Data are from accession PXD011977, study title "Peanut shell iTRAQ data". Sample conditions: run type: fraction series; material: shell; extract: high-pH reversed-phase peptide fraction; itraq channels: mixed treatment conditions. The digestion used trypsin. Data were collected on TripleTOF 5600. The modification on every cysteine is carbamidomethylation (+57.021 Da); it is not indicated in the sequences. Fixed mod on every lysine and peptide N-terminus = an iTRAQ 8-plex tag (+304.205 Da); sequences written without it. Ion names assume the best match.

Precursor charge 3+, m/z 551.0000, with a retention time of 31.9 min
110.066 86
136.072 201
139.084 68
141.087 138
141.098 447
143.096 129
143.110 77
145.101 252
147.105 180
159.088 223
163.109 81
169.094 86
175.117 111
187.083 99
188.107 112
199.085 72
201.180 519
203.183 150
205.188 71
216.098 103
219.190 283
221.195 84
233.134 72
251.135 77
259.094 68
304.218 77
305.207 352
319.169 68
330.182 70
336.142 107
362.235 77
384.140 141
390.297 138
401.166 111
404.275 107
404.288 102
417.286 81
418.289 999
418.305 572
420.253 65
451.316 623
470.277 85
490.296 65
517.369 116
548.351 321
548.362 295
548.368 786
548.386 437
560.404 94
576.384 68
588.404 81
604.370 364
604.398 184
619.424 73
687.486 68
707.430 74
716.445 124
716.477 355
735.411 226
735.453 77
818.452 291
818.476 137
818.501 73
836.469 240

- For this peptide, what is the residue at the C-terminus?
  K, lysine.

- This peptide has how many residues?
  The peptide has 9 residues.

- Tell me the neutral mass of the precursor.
  1649.978 Da, the result of (m/z minus 1.00728) times 3.

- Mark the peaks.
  [(451.316, "y1 +K"), (548.368, "y2 +P"), (716.445, "y4 +PA"), (418.289, "b1 +I"), (604.370, "b2 +W"), (735.411, "b3 +M"), (836.469, "b4 +T"), (818.452, "b4-18"), (390.297, "a1"), (576.384, "a2"), (707.430, "a3"), (159.088, "imm W")]

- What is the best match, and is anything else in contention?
  IWMTVPAPK (almost certain, 99%)

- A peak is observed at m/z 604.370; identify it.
  m/z 604.370 is due to b2, that is, the first 2 residues (IW), charge 1+.